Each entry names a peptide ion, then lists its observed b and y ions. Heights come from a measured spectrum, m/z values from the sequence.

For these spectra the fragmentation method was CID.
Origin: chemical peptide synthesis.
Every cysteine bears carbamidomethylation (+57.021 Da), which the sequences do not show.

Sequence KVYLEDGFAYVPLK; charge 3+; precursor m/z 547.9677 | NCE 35
179.128	1	y3^2+
228.171	3	b2
260.197	5	y2
310.194	14	y5^2+
345.713	45	y6^2+
357.250	26	y3
391.234	6	b3
403.208	8	b7^2+
419.247	34	y7^2+
447.758	9	y8^2+
456.318	39	y4
476.742	33	b8^2+
504.318	20	b4
505.271	13	y9^2+
512.261	63	b9^2+
569.793	5	y10^2+
593.793	14	b10^2+
619.381	100	y5
626.335	10	y11^2+
633.361	11	b5
643.327	32	b11^2+
690.419	87	y6
707.866	32	y12^2+
748.388	14	b6
748.395	14	b13^2+
757.401	8	y13^2+
805.409	30	b7
837.487	5	y7
894.508	8	y8
952.477	24	b8
1009.535	1	y9
1023.515	8	b9
1138.578	1	y10
1186.578	1	b10

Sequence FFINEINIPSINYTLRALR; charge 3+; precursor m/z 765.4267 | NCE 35
258.174	1	y4^2+
288.203	1	y2
295.144	9	b2
359.240	1	y3
365.240	1	y6^2+
408.228	3	b3
503.793	2	y8^2+
515.341	1	y4
522.271	2	b4
560.335	1	y9^2+
628.425	2	y5
651.314	12	b5
652.378	77	y11^2+
708.920	17	y12^2+
729.473	8	y6
765.941	1	y13^2+
822.483	67	y14^2+
878.441	5	b7
887.005	30	y15^2+
892.536	2	y7
944.026	100	y16^2+
968.520	2	b16^2+
991.525	15	b8
1006.579	3	y8
1060.581	3	b18^2+
1074.102	5	y18^2+
1088.578	1	b9
1119.663	1	y9
1206.695	1	y10
1288.694	1	b11
1303.748	2	y11
1402.737	1	b12
1416.832	1	y12
1530.875	1	y13
1565.800	1	b13

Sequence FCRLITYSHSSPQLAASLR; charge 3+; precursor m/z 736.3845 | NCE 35
259.158	1	y5^2+
288.203	2	y2
289.149	1	b4^2+
308.106	1	b2
375.235	4	y3
396.215	2	b6^2+
428.256	14	y8^2+
446.272	8	y4
464.207	6	b3
515.288	3	y10^2+
517.309	19	y5
521.263	3	b8^2+
577.292	7	b4
583.817	16	y11^2+
589.792	44	b9^2+
627.333	9	y12^2+
630.393	17	y6
633.308	61	b10^2+
676.824	31	b11^2+
690.376	28	b5
758.452	13	y7
759.389	15	y14^2+
789.380	17	b13^2+
791.423	6	b6
815.931	12	y15^2+
845.922	20	b14^2+
855.505	100	y8
872.473	9	y16^2+
881.441	12	b15^2+
916.959	10	b16^2+
942.537	63	y9
950.524	9	y17^2+
954.487	23	b7
960.475	7	b17^2+
1029.569	55	y10
1030.539	27	y18^2+
1041.519	31	b8
1166.628	4	y11
1178.578	4	b9
1253.660	3	y12
1265.609	1	b10
1352.642	4	b11
1449.694	1	b12
1577.753	1	b13

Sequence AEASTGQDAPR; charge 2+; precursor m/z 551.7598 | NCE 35
175.119	6	y1
201.087	65	b2
272.124	95	b3
272.172	95	y2
343.209	23	y3
359.156	27	b4
372.685	19	y7^2+
416.201	2	y8^2+
451.720	60	y9^2+
458.236	35	y4
460.204	34	b5
516.241	40	y10^2+
517.225	28	b6
586.294	28	y5
643.316	93	y6
645.284	14	b7
744.363	58	y7
760.311	16	b8
831.348	100	b9
831.396	100	y8
902.433	55	y9
928.401	14	b10

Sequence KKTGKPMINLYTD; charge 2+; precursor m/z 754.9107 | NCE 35
235.092	2	y2
257.197	3	b2
358.245	2	b3
386.231	1	b7^2+
398.156	4	y3
415.266	4	b4
442.773	1	b8^2+
499.794	3	b9^2+
511.240	1	y4
543.361	32	b5
547.781	4	y9^2+
556.336	18	b10^2+
576.292	1	y10^2+
625.283	4	y5
637.868	100	b11^2+
640.414	2	b6
688.392	88	b12^2+
690.863	26	y12^2+
738.367	3	y6
771.455	6	b7
869.407	1	y7
884.539	24	b8
966.460	32	y8
998.582	11	b9
1094.555	3	y9
1111.666	21	b10
1151.577	7	y10
1252.624	19	y11
1274.729	7	b11
1380.719	3	y12

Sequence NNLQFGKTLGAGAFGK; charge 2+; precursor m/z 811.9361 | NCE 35
229.093	3	b2
342.177	26	b3
351.203	18	y3
411.229	1	y9^2+
422.240	8	y4
452.238	4	b8^2+
470.236	10	b4
475.277	2	y10^2+
479.261	25	y5
537.291	2	b10^2+
550.298	11	y6
577.322	4	y12^2+
601.320	7	b12^2+
607.320	52	y7
617.304	11	b5
636.838	4	b13^2+
641.351	14	y13^2+
674.326	9	b6
697.893	56	y14^2+
710.373	6	b14^2+
720.404	33	y8
738.883	7	b15^2+
754.915	32	y15^2+
802.421	81	b7
821.452	43	y9
903.468	16	b8
949.547	19	y10
1006.568	91	y11
1016.552	19	b9
1073.574	6	b10
1144.611	12	b11
1153.636	100	y12
1201.632	4	b12
1272.670	14	b13
1281.695	33	y13
1394.779	5	y14
1419.738	12	b14
1476.759	6	b15
1508.822	1	y15

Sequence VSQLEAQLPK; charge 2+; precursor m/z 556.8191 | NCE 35
187.108	5	b2
244.166	88	y2
315.166	19	b3
343.198	41	y6^2+
357.250	58	y3
428.250	37	b4
463.769	78	y8^2+
485.308	27	y4
507.285	32	y9^2+
557.293	1	b5
628.330	16	b6
685.388	100	y6
756.389	34	b7
798.472	82	y7
869.473	91	b8
926.531	20	y8
966.525	6	b9
1013.563	9	y9

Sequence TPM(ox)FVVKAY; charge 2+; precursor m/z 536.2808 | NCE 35
182.081	22	y1
199.108	7	b2
253.118	26	y2
290.179	1	y5^2+
346.143	4	b3
381.213	39	y3
410.225	5	b7^2+
437.231	100	y7^2+
445.744	32	b8^2+
480.282	41	y4
485.757	67	y8^2+
493.212	15	b4
579.350	28	y5
592.280	24	b5
691.348	38	b6
726.419	31	y6
819.443	21	b7
873.454	21	y7
890.480	19	b8
970.507	1	y8

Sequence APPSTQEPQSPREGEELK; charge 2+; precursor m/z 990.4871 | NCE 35
353.182	1	b4
389.239	2	y3
454.230	1	b5
518.282	1	y4
575.304	5	y5
582.288	7	b6
586.799	1	y10^2+
635.325	2	y11^2+
699.847	1	y12^2+
704.346	3	y6
711.331	26	b7
731.850	1	b14^2+
763.876	1	y13^2+
808.384	1	b8
814.400	7	y14^2+
857.916	3	y15^2+
860.892	11	b16^2+
906.442	76	y16^2+
917.434	29	b17^2+
936.442	9	b9
954.969	75	y17^2+
957.500	28	y8
1023.474	7	b10
1044.532	15	y9
1120.527	1	b11
1172.591	2	y10
1269.643	100	y11
1276.628	2	b12
1398.686	14	y12
1405.671	7	b13
1462.692	1	b14
1526.745	5	y13
1591.735	5	b15
1627.792	3	y14
1714.824	12	y15
1720.777	5	b16
1811.877	22	y16
1833.861	1	b17
1908.930	1	y17

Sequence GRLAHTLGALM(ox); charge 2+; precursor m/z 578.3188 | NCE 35
166.053	5	y1
214.130	2	b2
268.159	1	b5^2+
279.137	25	y2
318.682	1	b6^2+
327.214	4	b3
350.174	4	y3
375.224	2	b7^2+
398.251	11	b4
403.735	16	b8^2+
407.196	16	y4
415.215	1	y8^2+
439.254	100	b9^2+
495.796	85	b10^2+
520.280	12	y5
535.310	25	b5
549.808	1	y10^2+
621.328	12	y6
636.358	11	b6
749.442	37	b7
758.387	9	y7
806.463	10	b8
829.424	2	y8
877.500	30	b9
942.508	2	y9
990.584	28	b10

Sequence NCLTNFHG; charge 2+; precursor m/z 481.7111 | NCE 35
213.098	7	y2
237.608	1	y4^2+
275.081	65	b2
288.132	1	y5^2+
360.167	11	y3
388.165	35	b3
474.210	13	y4
489.213	7	b4
575.257	81	y5
603.255	2	b5
688.341	100	y6
750.324	2	b6
848.372	1	y7

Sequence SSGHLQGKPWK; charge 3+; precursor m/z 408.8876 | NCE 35
175.071	1	b2
215.626	1	y3^2+
241.622	1	b5^2+
279.674	1	y4^2+
305.651	1	b6^2+
333.192	1	y2
334.162	1	b7^2+
430.245	16	y3
446.735	1	b9^2+
482.236	3	b5
525.796	100	y9^2+
539.775	6	b10^2+
558.340	1	y4
569.312	38	y10^2+
610.294	3	b6
615.361	5	y5
667.316	2	b7
743.420	2	y6
795.411	1	b8
856.504	2	y7
892.464	1	b9
993.563	1	y8

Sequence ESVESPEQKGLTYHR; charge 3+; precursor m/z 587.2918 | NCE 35
175.119	3	y1
217.082	2	b2
238.124	1	y3^2+
288.648	6	y4^2+
312.178	4	y2
316.150	4	b3
345.190	3	y5^2+
373.701	3	y6^2+
437.748	5	y7^2+
445.193	6	b4
475.241	16	y3
501.778	11	y8^2+
507.741	5	b9^2+
532.225	7	b5
536.251	5	b10^2+
566.299	7	y9^2+
576.289	40	y4
614.825	72	y10^2+
629.278	1	b6
643.317	1	b12^2+
658.341	100	y11^2+
689.373	4	y5
722.863	56	y12^2+
746.394	6	y6
758.320	1	b7
772.397	27	y13^2+
793.378	5	b14^2+
815.913	3	y14^2+
874.489	1	y7
886.379	1	b8
1002.548	1	y8
1014.474	1	b9
1071.495	1	b10
1184.579	1	b11
1315.675	1	y11

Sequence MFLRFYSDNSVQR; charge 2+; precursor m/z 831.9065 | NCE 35
279.116	3	b2
303.178	2	y2
359.678	1	y6^2+
392.200	2	b3
402.246	2	y3
403.194	1	y7^2+
473.236	2	b7^2+
489.278	4	y4
548.301	8	b4
558.259	1	y9^2+
603.321	97	y5
631.287	2	b10^2+
636.310	4	y10^2+
692.852	4	y11^2+
695.370	4	b5
718.348	11	y6
744.851	3	b12^2+
766.386	8	y12^2+
805.380	12	y7
858.433	4	b6
945.465	6	b7
968.443	18	y8
1060.492	100	b8
1115.512	19	y9
1174.535	6	b9
1261.567	4	b10
1360.635	11	b11
1384.697	1	y11
1488.694	12	b12
1531.765	1	y12